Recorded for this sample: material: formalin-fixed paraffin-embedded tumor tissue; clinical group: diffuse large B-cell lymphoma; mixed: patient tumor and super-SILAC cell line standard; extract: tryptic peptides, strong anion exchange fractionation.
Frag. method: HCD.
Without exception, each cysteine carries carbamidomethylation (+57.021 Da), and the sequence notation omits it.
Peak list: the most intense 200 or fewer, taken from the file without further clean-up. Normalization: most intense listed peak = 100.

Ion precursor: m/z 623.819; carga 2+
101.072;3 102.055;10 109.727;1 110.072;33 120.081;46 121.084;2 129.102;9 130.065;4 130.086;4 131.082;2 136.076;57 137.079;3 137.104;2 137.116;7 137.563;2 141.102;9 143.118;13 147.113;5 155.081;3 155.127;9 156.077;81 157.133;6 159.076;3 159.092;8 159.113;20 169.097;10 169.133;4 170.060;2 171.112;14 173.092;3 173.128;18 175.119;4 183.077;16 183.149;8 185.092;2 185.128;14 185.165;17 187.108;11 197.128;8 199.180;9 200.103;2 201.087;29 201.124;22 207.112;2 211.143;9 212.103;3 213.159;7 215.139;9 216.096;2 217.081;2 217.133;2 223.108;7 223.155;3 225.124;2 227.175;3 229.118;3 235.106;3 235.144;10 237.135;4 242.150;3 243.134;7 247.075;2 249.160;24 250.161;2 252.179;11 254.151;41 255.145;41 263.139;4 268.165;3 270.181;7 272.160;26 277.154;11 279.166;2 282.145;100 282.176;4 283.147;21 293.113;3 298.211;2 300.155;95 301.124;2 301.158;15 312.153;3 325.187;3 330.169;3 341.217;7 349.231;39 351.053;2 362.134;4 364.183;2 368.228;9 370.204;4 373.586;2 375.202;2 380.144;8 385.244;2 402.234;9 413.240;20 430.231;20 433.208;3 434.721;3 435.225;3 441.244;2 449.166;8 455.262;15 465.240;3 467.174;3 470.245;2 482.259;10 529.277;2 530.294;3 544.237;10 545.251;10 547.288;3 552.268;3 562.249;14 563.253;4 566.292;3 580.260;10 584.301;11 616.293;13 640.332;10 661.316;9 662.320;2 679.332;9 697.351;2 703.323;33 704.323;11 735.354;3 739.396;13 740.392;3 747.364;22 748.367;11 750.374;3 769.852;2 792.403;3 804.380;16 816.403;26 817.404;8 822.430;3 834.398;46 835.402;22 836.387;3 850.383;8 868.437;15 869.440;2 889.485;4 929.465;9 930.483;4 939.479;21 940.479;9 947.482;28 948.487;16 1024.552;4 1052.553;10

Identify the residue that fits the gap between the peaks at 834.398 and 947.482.
Spacing 113.084 -> leucine or isoleucine (L/I), residue mass 113.084.

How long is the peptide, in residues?
11 amino acid residues.

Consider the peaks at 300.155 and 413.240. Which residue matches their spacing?
Taking the difference yields 113.085, in agreement with leucine or isoleucine (L/I), residue mass 113.084.

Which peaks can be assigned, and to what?
y1 +H	156.08
y2 +V	255.15
y3 +L	368.23
y4 +S	455.26
y5 +E	584.30
y6 +Y	747.36
y7 +S	834.40
y8 +L	947.48
b2 +(+42.01)-AS	201.09
b3 +V	300.16
b4 +L	413.24
y2-H2O	237.14
y5-H2O	566.29
y8-H2O	929.47
y8-H2O 2+	465.24
b2-H2O	183.08
b3-H2O	282.15
b5-H2O	482.26
a2	173.09
a3	272.16
a4	385.24
internal-SV-CO	159.11
internal-SV-H2O	169.10
internal-LS-CO	173.13
internal-VL-CO	185.17
internal-SV	187.11
internal-LS	201.12
internal-VL	213.16
internal-ES	217.08
internal-YE	293.11
internal-ESL-H2O	312.15
internal-ESL	330.17
internal-SYE-H2O	362.13
internal-SYE	380.14
internal-SYES	467.17
imm E	102.06
imm H	110.07
imm Y	136.08
imm Y M+1	137.08
b3-H2O M+1	283.15
b3 M+1	301.16
y6 M+1	748.37
y7 M+1	835.40
y8 M+1	948.49

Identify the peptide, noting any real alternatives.
(+42.01)-ASVLSYESLVH - 0.99

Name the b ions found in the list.
b2, b3 and b4.

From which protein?
Peroxisomal membrane protein PMP34 (SLC25A17, O43808), residues 2 to 12.